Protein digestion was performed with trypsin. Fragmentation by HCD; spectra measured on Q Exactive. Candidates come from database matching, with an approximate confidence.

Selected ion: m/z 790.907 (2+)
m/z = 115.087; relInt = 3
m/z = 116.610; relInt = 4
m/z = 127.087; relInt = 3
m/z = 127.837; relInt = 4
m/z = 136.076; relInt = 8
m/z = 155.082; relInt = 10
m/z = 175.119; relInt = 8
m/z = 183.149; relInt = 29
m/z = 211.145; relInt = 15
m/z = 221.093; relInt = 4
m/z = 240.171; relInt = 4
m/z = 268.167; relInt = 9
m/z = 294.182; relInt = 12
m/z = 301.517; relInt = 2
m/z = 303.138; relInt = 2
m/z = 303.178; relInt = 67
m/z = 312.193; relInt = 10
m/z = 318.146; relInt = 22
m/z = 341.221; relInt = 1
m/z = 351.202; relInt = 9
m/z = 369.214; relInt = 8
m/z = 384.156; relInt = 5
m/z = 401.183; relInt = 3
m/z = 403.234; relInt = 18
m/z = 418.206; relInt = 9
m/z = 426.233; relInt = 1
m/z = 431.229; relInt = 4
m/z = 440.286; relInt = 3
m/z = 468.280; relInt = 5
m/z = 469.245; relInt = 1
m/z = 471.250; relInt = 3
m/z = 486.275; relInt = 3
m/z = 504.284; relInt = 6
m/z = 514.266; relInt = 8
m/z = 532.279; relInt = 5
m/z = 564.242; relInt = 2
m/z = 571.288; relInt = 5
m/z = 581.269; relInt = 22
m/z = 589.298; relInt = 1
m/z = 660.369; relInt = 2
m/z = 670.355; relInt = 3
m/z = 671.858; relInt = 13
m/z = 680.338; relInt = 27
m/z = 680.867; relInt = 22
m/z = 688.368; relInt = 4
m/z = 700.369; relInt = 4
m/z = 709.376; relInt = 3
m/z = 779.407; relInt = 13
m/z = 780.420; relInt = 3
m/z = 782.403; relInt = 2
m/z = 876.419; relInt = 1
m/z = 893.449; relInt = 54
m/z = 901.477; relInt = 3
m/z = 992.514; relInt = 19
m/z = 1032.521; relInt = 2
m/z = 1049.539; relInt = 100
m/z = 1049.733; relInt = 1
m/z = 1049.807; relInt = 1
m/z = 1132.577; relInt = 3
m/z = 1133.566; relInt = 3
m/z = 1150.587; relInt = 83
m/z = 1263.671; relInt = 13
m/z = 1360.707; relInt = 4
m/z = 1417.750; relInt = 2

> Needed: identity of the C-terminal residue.
The residue is arginine (R).

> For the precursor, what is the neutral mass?
1579.799 Da [(m/z − 1.00728) × 2].

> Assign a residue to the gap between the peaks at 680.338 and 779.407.
The distance between the peaks is 99.069, which fits the residue mass of valine (V), 99.068.

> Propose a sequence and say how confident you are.
YGPLTGVNVVYDQR
Confidence: secure
Other candidates: -

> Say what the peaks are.
int(GP-CO): 127.087
immonium Y: 136.076
int(GP): 155.082
y1: 175.119
int(PL-CO): 183.149
int(PL): 211.145
b2: 221.093
int(GPL): 268.167
int(PLT-H2O): 294.182
y2: 303.178
int(PLT): 312.193
b3: 318.146
int(GPLT): 369.214
y3-NH3: 401.183
a4: 403.234
y3: 418.206
b4: 431.229
int(PLTGV): 468.280
a5: 504.284
b5-H2O: 514.266
b5: 532.279
y4-NH3: 564.242
b6-H2O: 571.288
y4: 581.269
b6: 589.298
a7: 660.369
b7-H2O: 670.355
y12-H2O²⁺: 671.858
y5: 680.338
y12²⁺: 680.867
b7: 688.368
y13-H2O²⁺: 700.369
y13²⁺: 709.376
y6: 779.407
y7-NH3: 876.419
y7: 893.449
b9: 901.477
y8: 992.514
y9-NH3: 1032.521
y9: 1049.539
y10-H2O: 1132.577
y10-NH3: 1133.566
y10: 1150.587
y11: 1263.671
y13: 1417.750

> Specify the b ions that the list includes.
b2, b3, b4, b5, b6, b7 and b9.

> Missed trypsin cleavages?
None present.